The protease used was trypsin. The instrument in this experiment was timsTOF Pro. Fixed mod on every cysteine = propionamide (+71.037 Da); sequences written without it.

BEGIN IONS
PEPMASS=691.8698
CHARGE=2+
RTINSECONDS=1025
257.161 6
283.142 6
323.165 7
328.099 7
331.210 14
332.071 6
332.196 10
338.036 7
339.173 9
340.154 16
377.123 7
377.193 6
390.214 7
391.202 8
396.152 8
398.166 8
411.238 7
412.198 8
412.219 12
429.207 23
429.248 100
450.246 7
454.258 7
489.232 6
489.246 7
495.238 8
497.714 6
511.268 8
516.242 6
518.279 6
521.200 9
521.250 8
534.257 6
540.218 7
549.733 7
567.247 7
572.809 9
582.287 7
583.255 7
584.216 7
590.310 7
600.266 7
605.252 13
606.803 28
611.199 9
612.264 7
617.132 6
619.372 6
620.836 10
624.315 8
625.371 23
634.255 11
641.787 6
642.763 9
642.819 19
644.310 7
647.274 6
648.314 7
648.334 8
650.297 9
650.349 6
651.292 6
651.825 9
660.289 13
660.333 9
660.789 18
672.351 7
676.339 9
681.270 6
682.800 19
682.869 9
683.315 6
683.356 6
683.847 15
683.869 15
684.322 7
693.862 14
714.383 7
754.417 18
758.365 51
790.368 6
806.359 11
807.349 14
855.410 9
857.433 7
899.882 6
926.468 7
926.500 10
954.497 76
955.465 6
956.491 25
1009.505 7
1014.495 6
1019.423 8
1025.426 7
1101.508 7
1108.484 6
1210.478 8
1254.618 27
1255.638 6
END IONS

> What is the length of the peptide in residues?
Its length is 13 residues.

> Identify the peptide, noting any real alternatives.
KGQDSIEPVPGQK (prob. 99%)

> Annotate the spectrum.
  332.196 y3 +GQK
  429.248 y4 +P
  625.371 y6 +PV
  754.417 y7 +E
  1254.618 y12
  429.207 b4
  516.242 b5 +S
  758.365 b7 +IE
  855.410 b8 +P
  954.497 b9 +V
  257.161 y2-H2O
  411.238 y4-H2O
  412.219 y4-NH3
  590.310 y11-H2O 2+
  926.500 a9
  682.869 prec-H2O 2+
  683.356 prec-NH3 2+
  283.142 internal PGQ

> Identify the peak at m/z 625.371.
The identity of the m/z 625.371 peak is y6: the last 6 residues (PVPGQK), charge 1+.

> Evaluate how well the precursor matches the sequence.
The expected m/z is 691.8673, making the error +3.5 ppm.

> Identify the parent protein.
Translation initiation factor eIF2B subunit gamma (EIF2B3, Q9NR50), residues 134 to 146.

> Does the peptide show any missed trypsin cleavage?
1 left uncut: after K1.